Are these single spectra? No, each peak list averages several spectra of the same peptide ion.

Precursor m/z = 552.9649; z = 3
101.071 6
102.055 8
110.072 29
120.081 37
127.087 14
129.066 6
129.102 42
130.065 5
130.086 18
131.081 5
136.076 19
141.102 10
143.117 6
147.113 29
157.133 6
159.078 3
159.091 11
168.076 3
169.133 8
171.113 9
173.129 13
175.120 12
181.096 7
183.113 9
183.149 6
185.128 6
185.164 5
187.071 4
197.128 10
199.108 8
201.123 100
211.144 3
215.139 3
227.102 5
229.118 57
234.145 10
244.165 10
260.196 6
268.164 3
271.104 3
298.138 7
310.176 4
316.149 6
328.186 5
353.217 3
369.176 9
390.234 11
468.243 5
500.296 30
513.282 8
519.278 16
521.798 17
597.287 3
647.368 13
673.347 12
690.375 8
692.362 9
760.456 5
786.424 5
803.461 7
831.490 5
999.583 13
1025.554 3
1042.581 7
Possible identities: {"DLVES[Carbamyl]APAALKEGVSK": 0.99}
Chemical formula: C71H121N19O26; Explained intensity: 51%; Protein's organism: Escherichia coli; Residues the ladder does not order: D1-L2, E4-A6, P7-A8, G13-V14
Marked peaks: 102.055 [E immonium]; 129.102 [y_1-H2O]; 130.086 [y_1-NH3]; 147.113 [y_1]; 157.133 [int(AL-CO)]; 159.078 [int(EG-CO)]; 185.128 [int(AL)]; 187.071 [int(EG)]; 201.123 [a_2]; 229.118 [b_2]; 234.145 [y_2]; 310.176 [b_3-H2O]; 328.186 [b_3]; 353.217 [int(PAAL)]; 390.234 [y_4]; 500.296 [y_10++]; 519.278 [y_5]; 647.368 [y_6]; 760.456 [y_7]; 831.490 [y_8]; 999.583 [y_10]

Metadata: Sample: Escherichia coli. Peptides were fragmented with HCD.